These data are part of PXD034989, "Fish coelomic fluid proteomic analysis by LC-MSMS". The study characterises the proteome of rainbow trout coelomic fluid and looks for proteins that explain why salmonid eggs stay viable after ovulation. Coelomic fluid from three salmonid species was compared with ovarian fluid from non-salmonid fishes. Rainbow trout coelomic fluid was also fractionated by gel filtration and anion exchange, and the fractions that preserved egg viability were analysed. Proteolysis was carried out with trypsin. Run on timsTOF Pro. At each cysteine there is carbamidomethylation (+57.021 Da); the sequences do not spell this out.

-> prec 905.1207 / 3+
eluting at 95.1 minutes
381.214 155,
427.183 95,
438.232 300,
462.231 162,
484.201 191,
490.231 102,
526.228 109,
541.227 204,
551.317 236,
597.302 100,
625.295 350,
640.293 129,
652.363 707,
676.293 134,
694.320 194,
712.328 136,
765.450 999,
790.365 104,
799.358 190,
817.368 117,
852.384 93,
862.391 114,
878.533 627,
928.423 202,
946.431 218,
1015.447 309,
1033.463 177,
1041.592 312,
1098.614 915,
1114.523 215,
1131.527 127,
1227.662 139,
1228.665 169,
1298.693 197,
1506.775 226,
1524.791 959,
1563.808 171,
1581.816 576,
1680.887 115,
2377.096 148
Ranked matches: {"VYAQYSSFSVGPEAEGYLLTLGSFK": 0.99}
Modifications: none
Precursor mass error: +2.9 ppm
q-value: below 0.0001
Residues whose order the peaks leave open: V1-Q4, P12-E13, S23-K25
Matched peaks: 381.21 [y3], 427.18 [int(PEAE)], 438.23 [y4], 462.23 [b4], 484.20 [int(PEAEG)], 526.23 [int(YAQY)], 551.32 [y5], 597.30 [a5], 625.30 [b5], 652.36 [y6], 694.32 [b6-H2O], 712.33 [b6], 765.45 [y7], 799.36 [b7], 878.53 [y8], 928.42 [b8-H2O], 946.43 [b8], 1015.45 [b9-H2O], 1033.46 [b9], 1041.59 [y9], 1098.61 [y10], 1114.52 [b10-H2O], 1227.66 [y11], 1228.67 [y11 13C], 1298.69 [y12], 1506.78 [y14-H2O], 1524.79 [y14], 1563.81 [y15-H2O], 1581.82 [y15], 1680.89 [y16]